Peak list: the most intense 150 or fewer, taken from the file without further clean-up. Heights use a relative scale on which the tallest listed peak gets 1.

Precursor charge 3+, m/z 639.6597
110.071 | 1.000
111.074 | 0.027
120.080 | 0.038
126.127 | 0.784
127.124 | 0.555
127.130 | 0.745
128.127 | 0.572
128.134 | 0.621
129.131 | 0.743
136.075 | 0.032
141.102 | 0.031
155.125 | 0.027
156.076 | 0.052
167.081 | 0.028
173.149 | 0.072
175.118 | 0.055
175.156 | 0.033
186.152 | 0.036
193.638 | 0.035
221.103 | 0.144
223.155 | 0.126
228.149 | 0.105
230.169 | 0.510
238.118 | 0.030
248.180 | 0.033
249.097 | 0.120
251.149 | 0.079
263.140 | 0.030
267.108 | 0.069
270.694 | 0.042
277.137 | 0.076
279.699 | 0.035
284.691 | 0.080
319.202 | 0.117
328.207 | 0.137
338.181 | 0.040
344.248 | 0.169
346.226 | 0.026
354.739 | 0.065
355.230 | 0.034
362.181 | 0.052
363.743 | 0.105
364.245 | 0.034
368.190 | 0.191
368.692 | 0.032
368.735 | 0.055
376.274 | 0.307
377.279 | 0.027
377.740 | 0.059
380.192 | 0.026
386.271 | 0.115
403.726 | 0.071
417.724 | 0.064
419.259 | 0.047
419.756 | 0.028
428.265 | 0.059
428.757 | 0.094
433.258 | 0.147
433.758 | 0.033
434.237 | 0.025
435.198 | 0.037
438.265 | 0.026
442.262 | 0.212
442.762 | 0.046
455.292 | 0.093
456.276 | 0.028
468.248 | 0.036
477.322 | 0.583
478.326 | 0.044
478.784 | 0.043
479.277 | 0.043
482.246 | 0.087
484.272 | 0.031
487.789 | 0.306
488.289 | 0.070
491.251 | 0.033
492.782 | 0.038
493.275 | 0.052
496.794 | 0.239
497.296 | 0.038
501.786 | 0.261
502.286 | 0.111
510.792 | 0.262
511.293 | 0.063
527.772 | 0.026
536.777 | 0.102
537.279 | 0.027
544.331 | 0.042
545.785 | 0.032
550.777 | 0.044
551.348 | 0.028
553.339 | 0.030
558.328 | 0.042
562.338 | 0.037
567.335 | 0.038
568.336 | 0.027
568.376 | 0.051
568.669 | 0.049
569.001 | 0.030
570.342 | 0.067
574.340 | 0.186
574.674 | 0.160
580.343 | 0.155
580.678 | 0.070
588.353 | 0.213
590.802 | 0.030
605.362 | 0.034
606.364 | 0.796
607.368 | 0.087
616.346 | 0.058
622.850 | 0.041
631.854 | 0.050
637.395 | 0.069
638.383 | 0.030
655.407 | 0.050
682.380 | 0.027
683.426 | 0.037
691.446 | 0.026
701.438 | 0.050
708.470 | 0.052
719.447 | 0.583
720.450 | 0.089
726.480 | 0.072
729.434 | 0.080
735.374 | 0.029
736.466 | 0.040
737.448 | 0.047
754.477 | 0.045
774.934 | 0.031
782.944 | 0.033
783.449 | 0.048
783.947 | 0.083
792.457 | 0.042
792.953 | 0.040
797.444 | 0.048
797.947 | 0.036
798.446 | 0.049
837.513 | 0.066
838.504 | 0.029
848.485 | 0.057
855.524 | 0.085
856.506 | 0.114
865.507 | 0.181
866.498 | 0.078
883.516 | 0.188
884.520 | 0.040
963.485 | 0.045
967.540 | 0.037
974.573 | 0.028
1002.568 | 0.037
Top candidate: (tmt)-RS(ph)LS(ph)VEHLETK(tmt) (fairly confident)
Mods: a TMT 6/10/11-plex tag on the N-terminus, phosphorylation on S2, phosphorylation on S4 and a TMT 6/10/11-plex tag on K11 | Elemental formula: C71[13C]8H137N19[15N]2O29P2 | Calculated mass: 1915.9575 Da
Labelled peaks: 110.071 immonium H; 111.074 immonium H 13C; 126.127 reporter; 127.124 reporter; 127.130 reporter; 128.127 reporter; 128.134 reporter; 129.131 reporter; 193.638 b1++; 223.155 int. HL-CO; 228.149 b2-H3PO4++; 230.169 intact tag; 249.097 int. EH-H2O; 251.149 int. HL; 267.108 int. EH; 277.137 b2++; 284.691 b3-H3PO4++; 362.181 int. EHL-H2O; 368.190 b4-H3PO4++; 368.692 b4-H3PO4++ 13C; 376.274 y1+; 377.279 y1+ 13C; 380.192 int. EHL; 386.271 b1+; 417.724 b5-H3PO4++; 428.757 y5++; 455.292 b2-H3PO4+; 477.322 y2+; 478.326 y2+ 13C; 482.246 b6-H3PO4++; 484.272 y6-H2O++; 493.275 y6++; 550.777 b7-H3PO4++; 568.376 b3-H3PO4+; 588.353 y3-H2O+; 606.364 y3+; 607.368 y3+ 13C; 701.438 y4-H2O+; 719.447 y4+; 720.450 y4+ 13C; 735.374 b4-H3PO4+; 856.506 y5+; 963.485 b6-H3PO4+; 967.540 y6-H2O+

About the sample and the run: Biological source: Homo sapiens. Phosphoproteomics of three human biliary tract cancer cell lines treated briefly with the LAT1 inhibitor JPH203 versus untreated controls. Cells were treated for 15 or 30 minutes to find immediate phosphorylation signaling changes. Sample details: material: biliary tract cancer cells; strain: KKU-100; time: 15 min; extract: Fe(III)-IMAC phosphopeptide enrichment. Proteolysis: trypsin. Source instrument: Q Exactive.